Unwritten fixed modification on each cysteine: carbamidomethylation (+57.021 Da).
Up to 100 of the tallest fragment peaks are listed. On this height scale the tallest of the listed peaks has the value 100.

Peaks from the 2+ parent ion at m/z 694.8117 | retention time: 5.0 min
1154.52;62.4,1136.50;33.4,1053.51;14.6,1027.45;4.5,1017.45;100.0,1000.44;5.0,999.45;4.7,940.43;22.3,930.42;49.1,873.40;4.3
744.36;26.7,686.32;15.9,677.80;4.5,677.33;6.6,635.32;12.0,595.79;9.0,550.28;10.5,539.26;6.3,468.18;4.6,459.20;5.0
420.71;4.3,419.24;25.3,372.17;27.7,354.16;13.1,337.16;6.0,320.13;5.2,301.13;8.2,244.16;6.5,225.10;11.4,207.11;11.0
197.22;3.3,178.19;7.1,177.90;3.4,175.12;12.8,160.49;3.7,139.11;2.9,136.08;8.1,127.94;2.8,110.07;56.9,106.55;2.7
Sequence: AYHSGEGHMPFR [99%]
Mods: none | Elemental formula: C61H85N19O17S | Calculated monoisotopic mass: 1387.6092 Da | Precursor error: -0.2 ppm | Explained intensity: 76% | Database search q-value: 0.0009 | Observed mass: 1387.609 Da | Residues whose order the peaks leave open: A1-Y2, G7-H8, P10-F11
Annotated peaks:
y1	175.12
y3	419.24
y4	550.28
y6	744.36
y7	873.40
y8	930.42
y9	1017.45
y10	1154.52
b3	372.17
b4	459.20
y9-H2O	999.45
y9-NH3	1000.44
y10-H2O	1136.50
b3-H2O	354.16
a2	207.11
HS internal	225.10
YH internal	301.13
Imm-H	110.07
Imm-Y	136.08

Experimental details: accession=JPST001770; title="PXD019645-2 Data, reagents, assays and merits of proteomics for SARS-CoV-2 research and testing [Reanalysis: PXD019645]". Protein cleavage by trypsin. Acquisition instrument: Orbitrap Fusion Lumos.